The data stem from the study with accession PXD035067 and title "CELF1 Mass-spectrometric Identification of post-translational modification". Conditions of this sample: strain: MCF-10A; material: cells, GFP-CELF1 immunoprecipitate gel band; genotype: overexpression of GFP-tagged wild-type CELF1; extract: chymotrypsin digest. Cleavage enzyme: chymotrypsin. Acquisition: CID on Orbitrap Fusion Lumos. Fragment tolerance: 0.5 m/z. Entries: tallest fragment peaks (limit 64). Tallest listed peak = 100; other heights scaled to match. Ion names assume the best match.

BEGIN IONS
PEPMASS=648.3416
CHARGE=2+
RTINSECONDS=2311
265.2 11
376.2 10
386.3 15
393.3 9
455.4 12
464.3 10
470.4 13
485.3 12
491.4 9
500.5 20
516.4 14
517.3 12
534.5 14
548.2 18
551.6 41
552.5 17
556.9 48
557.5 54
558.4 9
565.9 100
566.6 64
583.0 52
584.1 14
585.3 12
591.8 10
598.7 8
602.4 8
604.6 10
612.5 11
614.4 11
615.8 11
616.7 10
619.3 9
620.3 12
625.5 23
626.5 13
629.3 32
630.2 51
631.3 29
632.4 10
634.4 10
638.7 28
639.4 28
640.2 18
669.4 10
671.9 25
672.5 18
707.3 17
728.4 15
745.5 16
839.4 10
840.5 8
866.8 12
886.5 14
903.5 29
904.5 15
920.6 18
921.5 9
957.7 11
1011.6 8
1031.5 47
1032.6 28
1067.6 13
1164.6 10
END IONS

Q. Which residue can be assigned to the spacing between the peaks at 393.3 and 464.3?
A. Peak-to-peak difference 71.0; matches alanine (A), residue mass 71.0.

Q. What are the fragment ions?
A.
y2	265.2
y3	393.3
y4	464.3
y9	920.6
y10	1067.6
y10²⁺	534.5
y11	1164.6
y11²⁺	583.0
b3	376.2
b7	745.5
b9	903.5
b10	1031.5
b11²⁺	565.9
b6-NH3	629.3
b7-NH3	728.4
b9-NH3	886.5
parent-H2O²⁺	639.4
b9 iso1	904.5
y9 iso1	921.5
b10 iso1	1032.6

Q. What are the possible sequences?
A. MPFGNVVSAKVF [0.99]